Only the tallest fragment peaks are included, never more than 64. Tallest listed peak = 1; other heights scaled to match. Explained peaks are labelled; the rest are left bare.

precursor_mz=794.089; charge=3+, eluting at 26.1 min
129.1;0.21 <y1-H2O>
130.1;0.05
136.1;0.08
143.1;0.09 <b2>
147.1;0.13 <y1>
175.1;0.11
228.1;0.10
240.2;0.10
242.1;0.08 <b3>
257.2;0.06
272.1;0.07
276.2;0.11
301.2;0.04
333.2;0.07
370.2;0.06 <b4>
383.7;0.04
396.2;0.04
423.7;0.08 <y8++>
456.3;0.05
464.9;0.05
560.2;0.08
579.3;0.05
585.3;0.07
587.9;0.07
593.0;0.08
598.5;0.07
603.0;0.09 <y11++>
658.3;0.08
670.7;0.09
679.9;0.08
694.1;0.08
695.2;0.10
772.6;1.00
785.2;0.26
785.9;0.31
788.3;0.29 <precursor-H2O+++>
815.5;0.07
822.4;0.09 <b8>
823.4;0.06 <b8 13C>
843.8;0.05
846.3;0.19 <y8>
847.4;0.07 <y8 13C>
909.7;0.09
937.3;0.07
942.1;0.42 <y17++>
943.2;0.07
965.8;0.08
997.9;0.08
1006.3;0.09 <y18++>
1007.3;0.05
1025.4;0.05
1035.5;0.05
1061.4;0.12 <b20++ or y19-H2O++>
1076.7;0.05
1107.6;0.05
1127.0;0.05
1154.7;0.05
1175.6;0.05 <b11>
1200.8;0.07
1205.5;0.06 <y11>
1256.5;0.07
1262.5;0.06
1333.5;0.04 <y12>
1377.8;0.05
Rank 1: AAVQKPVQPKQDDEPPSSAFIK [99%]
Modified residues: none | Chemical formula: C106H170N28O34 | Calculated monoisotopic mass: 2379.2434 Da | Intensity explained: 33% | Bond coverage: 9 of 21 | Protein match: Small ribosomal subunit protein uS15m (Mrps15, Q9DC71) | Organism: Mus musculus | Neutral mass: 2379.245 Da | Specificity: one end was not made by the enzyme

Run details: Digestion: trypsin. The peptide ions were fragmented by HCD; the mass spectrometer was Orbitrap Fusion. The fragment scans are low resolution (about ±0.5 m/z).